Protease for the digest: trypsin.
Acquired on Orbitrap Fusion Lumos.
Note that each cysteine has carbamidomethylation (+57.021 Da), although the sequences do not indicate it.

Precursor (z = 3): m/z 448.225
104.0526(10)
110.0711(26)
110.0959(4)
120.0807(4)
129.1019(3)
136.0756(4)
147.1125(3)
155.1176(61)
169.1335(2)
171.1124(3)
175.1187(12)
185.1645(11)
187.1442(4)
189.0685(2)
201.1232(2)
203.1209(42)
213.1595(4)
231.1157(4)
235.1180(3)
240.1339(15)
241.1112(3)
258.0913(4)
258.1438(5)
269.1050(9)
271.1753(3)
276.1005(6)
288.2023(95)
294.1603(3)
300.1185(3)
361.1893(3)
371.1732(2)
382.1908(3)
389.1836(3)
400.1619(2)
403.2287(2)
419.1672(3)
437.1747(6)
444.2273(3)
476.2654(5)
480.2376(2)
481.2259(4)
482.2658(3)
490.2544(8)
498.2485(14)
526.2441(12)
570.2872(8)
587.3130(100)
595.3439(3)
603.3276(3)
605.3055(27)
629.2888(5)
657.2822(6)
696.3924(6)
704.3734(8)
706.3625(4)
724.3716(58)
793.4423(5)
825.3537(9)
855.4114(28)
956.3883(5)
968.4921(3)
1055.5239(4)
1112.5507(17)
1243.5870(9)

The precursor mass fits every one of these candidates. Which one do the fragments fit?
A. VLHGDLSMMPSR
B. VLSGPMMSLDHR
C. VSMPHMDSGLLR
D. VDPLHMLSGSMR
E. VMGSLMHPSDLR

The answer is VMGSLMHPSDLR, option E. In terms of matched b and y ions, the counts are 3 for A, 3 for B, 3 for C, 2 for D and 12 for E.

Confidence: very high
Fragment matches: 175.1187 -> y1, 288.2023 -> y2, 403.2287 -> y3, 587.3130 -> y5, 294.1603 -> y5^2, 724.3716 -> y6, 855.4114 -> y7, 968.4921 -> y8, 1055.5239 -> y9, 1112.5507 -> y10, 1243.5870 -> y11, 231.1157 -> b2, 271.1753 -> y2-NH3, 570.2872 -> y5-NH3, 706.3625 -> y6-H2O, 203.1209 -> a2, 189.0685 -> int MG, 201.1232 -> int SL, 235.1180 -> int HP, 240.1339 -> int GSL-H2O, 241.1112 -> int MH-CO, 258.0913 -> int MGS-H2O, 258.1438 -> int GSL, 269.1050 -> int MH, 276.1005 -> int MGS, 300.1185 -> int PSD, 382.1908 -> int LMH, 389.1836 -> int MGSL, 437.1747 -> int HPSD, 104.0526 -> immonium M, 110.0711 -> immonium H